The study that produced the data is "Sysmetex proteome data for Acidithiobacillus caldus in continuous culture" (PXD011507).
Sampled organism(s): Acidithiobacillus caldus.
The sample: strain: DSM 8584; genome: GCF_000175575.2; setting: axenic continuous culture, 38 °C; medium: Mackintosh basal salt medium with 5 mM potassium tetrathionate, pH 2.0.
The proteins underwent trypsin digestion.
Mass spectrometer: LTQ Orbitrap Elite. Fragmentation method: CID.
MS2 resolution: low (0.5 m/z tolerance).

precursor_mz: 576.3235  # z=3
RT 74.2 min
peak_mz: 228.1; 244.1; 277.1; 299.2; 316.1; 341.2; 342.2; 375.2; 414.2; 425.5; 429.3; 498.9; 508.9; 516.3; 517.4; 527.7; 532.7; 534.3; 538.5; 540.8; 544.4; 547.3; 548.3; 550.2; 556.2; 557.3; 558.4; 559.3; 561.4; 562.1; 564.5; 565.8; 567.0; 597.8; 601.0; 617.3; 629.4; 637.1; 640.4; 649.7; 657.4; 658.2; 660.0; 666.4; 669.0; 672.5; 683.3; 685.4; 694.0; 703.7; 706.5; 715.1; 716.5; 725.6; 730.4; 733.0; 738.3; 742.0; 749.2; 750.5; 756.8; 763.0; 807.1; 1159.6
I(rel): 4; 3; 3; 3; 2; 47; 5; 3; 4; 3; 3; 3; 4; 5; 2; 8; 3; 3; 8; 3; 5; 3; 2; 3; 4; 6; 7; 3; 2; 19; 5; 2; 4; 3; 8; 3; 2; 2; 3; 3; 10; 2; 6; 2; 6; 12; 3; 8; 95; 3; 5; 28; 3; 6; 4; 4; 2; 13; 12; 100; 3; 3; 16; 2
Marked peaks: 244.1 -> y2 +PK, 341.2 -> y3 +P, 508.9 -> y8²⁺, 544.4 -> y9²⁺ +A, 601.0 -> y10²⁺ +I, 657.4 -> y11²⁺ +L, 715.1 -> y12²⁺ +D, 750.5 -> y13²⁺ +A, 807.1 -> y14²⁺ +I, 228.1 -> b2 +[Carbamyl]-AI, 299.2 -> b3 +A, 414.2 -> b4 +D, 640.4 -> b6 +LI, 694.0 -> b12²⁺, 527.7 -> b14³⁺ +PP
Sequence: [Carbamyl]-AIADLIAEFRKDPPK
Certainty: 0.85
Close rivals: none in contention
Modifications: carbamylation on the N-terminus | Elemental formula: C78H127N21O23 | Calculated mass: 1725.9414 Da | Share of listed intensity explained: 61% | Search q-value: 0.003 | Source protein: Transketolase (BAE27_14770, A0A1E7YWH2) | Measured neutral mass: 1725.949 Da | Order not shown by the fragments: E8-D12